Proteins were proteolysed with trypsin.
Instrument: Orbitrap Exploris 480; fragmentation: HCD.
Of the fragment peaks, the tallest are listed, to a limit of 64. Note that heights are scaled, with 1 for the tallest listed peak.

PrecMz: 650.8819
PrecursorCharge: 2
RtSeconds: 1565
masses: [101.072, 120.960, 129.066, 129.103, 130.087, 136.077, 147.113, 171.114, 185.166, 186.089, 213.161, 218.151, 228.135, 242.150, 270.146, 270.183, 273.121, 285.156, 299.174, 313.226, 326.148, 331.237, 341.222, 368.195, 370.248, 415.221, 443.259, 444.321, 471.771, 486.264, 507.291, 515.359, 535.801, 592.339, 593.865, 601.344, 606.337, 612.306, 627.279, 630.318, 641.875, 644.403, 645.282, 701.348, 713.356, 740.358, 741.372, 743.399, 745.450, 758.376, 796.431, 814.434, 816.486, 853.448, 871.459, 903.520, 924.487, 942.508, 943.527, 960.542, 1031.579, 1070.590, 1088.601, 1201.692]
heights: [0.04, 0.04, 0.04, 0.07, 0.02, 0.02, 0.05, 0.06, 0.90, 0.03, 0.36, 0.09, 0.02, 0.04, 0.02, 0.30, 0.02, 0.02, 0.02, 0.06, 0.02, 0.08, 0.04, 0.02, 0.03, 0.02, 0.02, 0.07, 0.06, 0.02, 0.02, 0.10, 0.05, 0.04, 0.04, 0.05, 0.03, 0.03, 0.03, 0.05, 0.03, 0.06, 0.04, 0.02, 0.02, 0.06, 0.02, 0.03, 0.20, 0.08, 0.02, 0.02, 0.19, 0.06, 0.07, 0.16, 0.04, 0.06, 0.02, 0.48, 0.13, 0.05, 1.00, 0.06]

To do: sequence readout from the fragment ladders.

The neutral mass of the precursor (m/z 650.8819, 2+) is 1299.749 Da.

y series, C-terminal end first, starting from the mass of water plus a proton (19.018):
y1 147.113: +128.095 = K
y2 218.151: +71.038 = A
y3 331.237: +113.086 = L/I
y4 444.321: +113.084 = L/I
y5 515.359: +71.038 = A
y6 644.403: +129.044 = E
y7 745.450: +101.047 = T
y8 816.486: +71.036 = A
y9 903.520: +87.034 = S
y10 960.542: +57.022 = G
y11 1031.579: +71.037 = A
y12 1088.601: +57.022 = G
y13 1201.692: +113.091 = L/I
Final y -> MH+: 99.06 = V

We read the b series from the N-terminus, starting from a proton (1.007):
b2 213.161: +212.154 = maybe L/I + V; order not shown
b3 270.183: +57.022 = G
b4 341.222: +71.039 = A

Peptide: VLGAGSATEALLAK | calculated mass: 1299.740 Da. Caveat: nothing in these steps tells L from I.

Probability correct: 0.99
Peak labels: 147.113 = y1, 218.151 = y2, 331.237 = y3, 444.321 = y4, 515.359 = y5, 644.403 = y6, 745.450 = y7, 816.486 = y8, 903.520 = y9, 960.542 = y10, 1031.579 = y11, 1088.601 = y12, 1201.692 = y13, 601.344 = y13^2, 213.161 = b2, 270.183 = b3, 341.222 = b4, 129.103 = y1-18, 130.087 = y1-17, 313.226 = y3-18, 443.259 = y9-18^2, 471.771 = y10-18^2, 507.291 = y11-18^2, 1070.590 = y12-18, 535.801 = y12-18^2, 592.339 = y13-18^2, 185.166 = a2, 641.875 = parent-18^2, 101.072 = int(GA-28), 129.066 = int(GA), 171.114 = int(LG), 186.089 = int(GAG), 242.150 = int(LGA), 273.121 = int(GAGS), 299.174 = int(LGAG), 415.221 = int(TEAL)